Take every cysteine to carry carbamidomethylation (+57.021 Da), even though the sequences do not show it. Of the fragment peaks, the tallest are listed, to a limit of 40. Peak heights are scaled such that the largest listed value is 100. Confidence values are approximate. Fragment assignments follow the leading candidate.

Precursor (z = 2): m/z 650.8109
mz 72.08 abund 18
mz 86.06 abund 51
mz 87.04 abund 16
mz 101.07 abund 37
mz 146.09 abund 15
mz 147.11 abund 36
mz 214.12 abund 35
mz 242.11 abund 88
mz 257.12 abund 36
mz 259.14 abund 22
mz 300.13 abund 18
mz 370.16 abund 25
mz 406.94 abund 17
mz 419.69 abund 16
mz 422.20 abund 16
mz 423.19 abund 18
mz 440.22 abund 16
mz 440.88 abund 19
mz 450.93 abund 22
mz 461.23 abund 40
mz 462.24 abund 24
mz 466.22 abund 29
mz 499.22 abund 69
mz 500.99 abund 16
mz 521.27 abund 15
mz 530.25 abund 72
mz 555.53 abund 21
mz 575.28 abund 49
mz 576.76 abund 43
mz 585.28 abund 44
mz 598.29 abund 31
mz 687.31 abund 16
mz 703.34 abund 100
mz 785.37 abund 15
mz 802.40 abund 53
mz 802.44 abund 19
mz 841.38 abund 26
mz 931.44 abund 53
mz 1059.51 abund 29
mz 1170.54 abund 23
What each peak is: 72.08: immonium V, 86.06: a1, 147.11: y1, 242.11: b2, 257.12: internal-QQ, 370.16: b3, 461.23: y5, 466.22: y9^2, 499.22: b4, 530.25: y10^2, 575.28: y6, 585.28: y11-H2O^2, 598.29: b5, 703.34: y7, 785.37: y8-NH3, 802.40: y8, 931.44: y9, 1059.51: y10, 1170.54: y11-NH3
Proposed peptide: [Acetyl]-AQQEVQNGGAEK
P(correct): 0.99
PTMs: acetylation on the N-terminus
Elemental formula: C52H85N17O22
Theoretical neutral mass: 1299.6055 Da
Precursor mass error: +1.3 ppm
Backbone bonds with an ion: 7 of 11
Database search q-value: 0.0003
Protein: VOC domain-containing protein (L484_015849, W9RDZ4)

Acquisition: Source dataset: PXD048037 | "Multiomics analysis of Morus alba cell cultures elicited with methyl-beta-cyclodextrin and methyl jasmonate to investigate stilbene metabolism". Organism of origin: Morus alba. The sample: material: suspension culture cells; extract: total protein, phenol extraction, tryptic digest; treatment: control (unelicited); time: 72 h. Proteolytic enzyme: trypsin. The spectra come from 6550 iFunnel Q-TOF LC/MS, and fragmentation was by CID.